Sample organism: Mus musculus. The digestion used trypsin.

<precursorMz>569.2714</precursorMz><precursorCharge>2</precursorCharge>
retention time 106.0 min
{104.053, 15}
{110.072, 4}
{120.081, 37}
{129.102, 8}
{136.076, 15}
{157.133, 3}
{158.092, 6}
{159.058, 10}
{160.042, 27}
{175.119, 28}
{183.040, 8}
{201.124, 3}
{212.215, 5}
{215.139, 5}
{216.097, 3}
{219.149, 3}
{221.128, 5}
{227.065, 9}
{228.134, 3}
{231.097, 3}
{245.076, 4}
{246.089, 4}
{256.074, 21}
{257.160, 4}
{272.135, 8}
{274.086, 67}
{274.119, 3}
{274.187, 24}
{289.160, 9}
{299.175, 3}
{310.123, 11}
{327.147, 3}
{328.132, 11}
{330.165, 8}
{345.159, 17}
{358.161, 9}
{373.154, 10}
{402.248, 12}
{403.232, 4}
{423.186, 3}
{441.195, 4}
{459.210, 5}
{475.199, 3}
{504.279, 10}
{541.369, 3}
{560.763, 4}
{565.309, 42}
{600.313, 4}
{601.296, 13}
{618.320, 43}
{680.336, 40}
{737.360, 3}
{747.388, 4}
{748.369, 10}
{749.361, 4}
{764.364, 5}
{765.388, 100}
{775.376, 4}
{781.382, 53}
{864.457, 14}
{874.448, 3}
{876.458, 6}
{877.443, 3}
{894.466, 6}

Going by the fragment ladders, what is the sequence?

Neutral mass 1136.528 Da (precursor m/z 569.2714, 2+).

y series, read from the C-terminus, beginning at water plus a proton (19.018):
y1 175.119: +156.101 = R
y2 274.187: +99.068 = V
y3 403.232: +129.045 = E
y4 504.279: +101.047 = T
y5 618.320: +114.041 = N
y6 765.388: +147.068 = F
y7 864.457: +99.069 = V
Gap from the last y ion to MH+: 273.08 = a stretch of undetermined residues

b series, N-terminal end first, starting from the mass of a proton (1.007):
b1 160.042: +159.035 = M with the terminal +27.99
b2 274.086: +114.044 = N
b3 373.154: +99.068 = V

Peptide: [Formyl]-MNVFNTEVR | calculated mass: 1136.528 Da.

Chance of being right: 90%
Fragment matches: 175.119 y1 | 274.187 y2 | 403.232 y3 | 504.279 y4 | 618.320 y5 | 765.388 y6 | 864.457 y7 | 160.042 b1 | 274.086 b2 | 373.154 b3 | 158.092 y1-NH3 | 257.160 y2-NH3 | 600.313 y5-H2O | 601.296 y5-NH3 | 748.369 y6-NH3 | 256.074 b2-H2O | 246.089 a2 | 345.159 a3 | 560.763 p-NH3^2+ | 216.097 int NT | 231.097 int TE | 330.165 int TEV | 104.053 imm(M) | 120.081 imm(F)